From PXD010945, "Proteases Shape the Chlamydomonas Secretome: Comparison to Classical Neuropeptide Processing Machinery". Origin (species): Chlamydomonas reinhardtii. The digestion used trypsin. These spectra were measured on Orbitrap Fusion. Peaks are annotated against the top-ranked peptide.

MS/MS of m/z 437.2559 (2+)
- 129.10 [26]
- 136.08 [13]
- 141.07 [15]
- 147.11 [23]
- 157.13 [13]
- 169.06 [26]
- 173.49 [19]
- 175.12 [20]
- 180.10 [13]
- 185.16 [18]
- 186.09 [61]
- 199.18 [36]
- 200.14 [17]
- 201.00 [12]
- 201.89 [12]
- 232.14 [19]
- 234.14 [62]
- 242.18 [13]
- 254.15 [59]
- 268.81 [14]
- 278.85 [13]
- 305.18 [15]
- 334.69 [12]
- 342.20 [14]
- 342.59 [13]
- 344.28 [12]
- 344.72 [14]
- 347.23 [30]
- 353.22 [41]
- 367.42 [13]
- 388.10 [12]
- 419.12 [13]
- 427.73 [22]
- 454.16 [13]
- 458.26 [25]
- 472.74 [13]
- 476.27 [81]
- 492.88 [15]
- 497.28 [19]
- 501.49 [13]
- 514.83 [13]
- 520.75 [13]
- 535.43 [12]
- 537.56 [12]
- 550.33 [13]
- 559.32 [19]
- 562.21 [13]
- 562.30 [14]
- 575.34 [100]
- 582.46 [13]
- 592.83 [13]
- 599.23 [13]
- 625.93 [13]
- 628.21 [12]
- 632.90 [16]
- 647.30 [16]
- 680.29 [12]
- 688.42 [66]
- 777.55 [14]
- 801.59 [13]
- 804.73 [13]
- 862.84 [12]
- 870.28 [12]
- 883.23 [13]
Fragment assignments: 147.11 y1 | 234.14 y2 | 347.23 y3 | 476.27 y4 | 575.34 y5 | 688.42 y6 | 344.72 y6^2 | 186.09 b2 | 129.10 y1-H2O | 458.26 y4-H2O | 169.06 b2-NH3 | 342.20 internal-IVE
Proposed sequence: ANIVELSK [firm, 99%]
PTMs: none
Precursor mass error: +0.6 ppm
Protein: PUM-HD domain-containing protein (CHLRE_12g528950v5, A0A2K3D4N6)
Position in protein: 151-158
Species: Chlamydomonas reinhardtii
Precursor neutral mass: 872.497 Da